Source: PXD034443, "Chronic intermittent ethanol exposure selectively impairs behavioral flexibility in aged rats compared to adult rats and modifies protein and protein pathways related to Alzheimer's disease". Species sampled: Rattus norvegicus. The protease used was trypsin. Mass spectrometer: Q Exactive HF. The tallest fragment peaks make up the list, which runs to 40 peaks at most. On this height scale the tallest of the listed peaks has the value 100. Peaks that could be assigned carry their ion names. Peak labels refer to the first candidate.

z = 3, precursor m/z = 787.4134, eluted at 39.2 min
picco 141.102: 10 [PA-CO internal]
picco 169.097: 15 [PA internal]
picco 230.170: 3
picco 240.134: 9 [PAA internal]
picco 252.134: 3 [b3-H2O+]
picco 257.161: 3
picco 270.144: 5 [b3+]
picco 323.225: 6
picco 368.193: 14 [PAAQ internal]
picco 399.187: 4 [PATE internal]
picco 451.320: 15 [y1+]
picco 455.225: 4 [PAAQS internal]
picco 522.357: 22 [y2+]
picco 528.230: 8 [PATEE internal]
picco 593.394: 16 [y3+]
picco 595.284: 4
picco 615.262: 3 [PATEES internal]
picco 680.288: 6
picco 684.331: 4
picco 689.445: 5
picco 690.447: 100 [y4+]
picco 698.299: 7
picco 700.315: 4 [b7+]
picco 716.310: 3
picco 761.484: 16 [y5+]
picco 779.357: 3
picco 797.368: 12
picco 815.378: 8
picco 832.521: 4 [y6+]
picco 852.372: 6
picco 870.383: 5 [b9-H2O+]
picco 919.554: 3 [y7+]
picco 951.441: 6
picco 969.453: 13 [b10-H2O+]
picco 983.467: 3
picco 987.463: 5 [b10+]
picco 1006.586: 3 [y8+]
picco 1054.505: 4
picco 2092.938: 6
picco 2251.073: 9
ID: ATPATEESTVPAAQSSAAPAAK(tmtpro) (0.98)
PTMs: a TMTpro tag on K22 | Matched intensity: 74% | Cleavages seen: 11 of 21 | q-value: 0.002 | Protein match: CaM kinase-like vesicle-associated protein (Camkv, Q63092) | Measured neutral mass: 2359.218 Da